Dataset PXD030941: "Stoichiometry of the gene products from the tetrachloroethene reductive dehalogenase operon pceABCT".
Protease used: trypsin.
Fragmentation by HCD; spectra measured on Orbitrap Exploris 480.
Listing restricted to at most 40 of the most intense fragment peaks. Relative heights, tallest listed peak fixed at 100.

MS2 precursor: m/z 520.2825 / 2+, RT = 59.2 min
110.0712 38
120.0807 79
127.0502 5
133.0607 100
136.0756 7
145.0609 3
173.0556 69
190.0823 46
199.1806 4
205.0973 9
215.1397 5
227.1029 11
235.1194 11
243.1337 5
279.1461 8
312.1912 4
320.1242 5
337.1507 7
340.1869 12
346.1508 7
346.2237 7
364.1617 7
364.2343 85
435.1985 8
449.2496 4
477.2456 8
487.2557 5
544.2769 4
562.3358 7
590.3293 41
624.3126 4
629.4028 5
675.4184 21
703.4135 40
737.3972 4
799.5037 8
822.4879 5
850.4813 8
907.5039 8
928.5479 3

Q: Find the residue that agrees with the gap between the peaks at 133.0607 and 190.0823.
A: Here the gap is 57.0216, a match for glycine (G) with its residue mass of 57.0215.

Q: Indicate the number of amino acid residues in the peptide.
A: 9 amino acid residues.

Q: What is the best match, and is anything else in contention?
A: {"IIHPEIFGN": 0.99}

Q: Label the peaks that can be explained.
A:
m/z 133.06: y1
m/z 190.08: y2
m/z 337.15: y3
m/z 364.23: b3
m/z 590.33: b5
m/z 703.41: b6
m/z 850.48: b7
m/z 907.50: b8
m/z 173.06: y2-NH3
m/z 320.12: y3-NH3
m/z 346.22: b3-H2O
m/z 199.18: a2
m/z 562.34: a5
m/z 675.42: a6
m/z 822.49: a7
m/z 205.10: int(FG)
m/z 215.14: int(EI-CO)
m/z 227.10: int(PE)
m/z 235.12: int(HP)
m/z 243.13: int(EI)
m/z 340.19: int(PEI)
m/z 346.15: int(HPE-H2O)
m/z 364.16: int(HPE)
m/z 477.25: int(IHPE)
m/z 487.26: int(PEIF)
m/z 544.28: int(PEIFG)
m/z 110.07: Imm-H
m/z 120.08: Imm-F

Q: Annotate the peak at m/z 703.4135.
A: The identity of the m/z 703.4135 peak is b6: the first 6 residues (IIHPEI), charge 1+.

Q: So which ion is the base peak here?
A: The peak at m/z 133.0607 comes from y1, that is, the last residue (N), charge 1+.

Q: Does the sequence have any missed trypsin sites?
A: None present.

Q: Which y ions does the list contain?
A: y1, y2 and y3.